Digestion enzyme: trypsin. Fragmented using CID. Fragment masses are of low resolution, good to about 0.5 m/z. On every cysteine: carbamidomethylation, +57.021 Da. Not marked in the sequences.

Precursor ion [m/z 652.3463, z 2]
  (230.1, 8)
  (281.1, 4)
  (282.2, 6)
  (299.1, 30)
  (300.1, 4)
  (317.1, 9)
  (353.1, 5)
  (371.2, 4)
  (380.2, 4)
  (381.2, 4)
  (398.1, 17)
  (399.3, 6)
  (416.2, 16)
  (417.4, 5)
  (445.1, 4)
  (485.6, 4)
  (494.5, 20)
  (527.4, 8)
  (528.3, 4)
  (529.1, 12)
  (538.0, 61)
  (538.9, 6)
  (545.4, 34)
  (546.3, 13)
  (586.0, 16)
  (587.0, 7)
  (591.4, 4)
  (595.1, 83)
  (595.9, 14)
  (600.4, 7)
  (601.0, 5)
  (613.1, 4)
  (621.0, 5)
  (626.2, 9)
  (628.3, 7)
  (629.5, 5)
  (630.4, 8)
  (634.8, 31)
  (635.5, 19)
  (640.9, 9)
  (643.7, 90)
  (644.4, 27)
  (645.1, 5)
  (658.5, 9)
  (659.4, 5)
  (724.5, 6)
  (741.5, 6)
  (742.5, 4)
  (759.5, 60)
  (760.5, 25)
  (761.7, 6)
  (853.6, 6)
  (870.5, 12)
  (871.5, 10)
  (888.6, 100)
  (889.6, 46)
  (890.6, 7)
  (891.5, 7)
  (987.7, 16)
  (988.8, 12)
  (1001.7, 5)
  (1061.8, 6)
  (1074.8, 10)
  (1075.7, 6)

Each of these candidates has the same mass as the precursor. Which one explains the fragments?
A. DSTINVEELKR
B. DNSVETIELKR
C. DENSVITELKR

B, DNSVETIELKR. Number of matched b and y ions: 8 for A, 15 for B and 8 for C.

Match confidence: high
Explained peaks: 658.5 [y5]; 759.5 [y6]; 888.6 [y7]; 987.7 [y8]; 494.5 [y8^2]; 1074.8 [y9]; 538.0 [y9^2]; 595.1 [y10^2]; 230.1 [b2]; 317.1 [b3]; 1001.7 [b9]; 529.1 [y9-H2O^2]; 586.0 [y10-H2O^2]; 299.1 [b3-H2O]; 398.1 [b4-H2O]; 628.3 [b6-H2O]; 416.2 [b4 or y3]; 545.4 [y4 or b5]; 870.5 [b8-H2O or y7-H2O]; 643.7 [precursor-H2O^2]; 659.4 [y5 iso1]; 760.5 [y6 iso1]; 889.6 [y7 iso1]; 988.8 [y8 iso1]; 1075.7 [y9 iso1]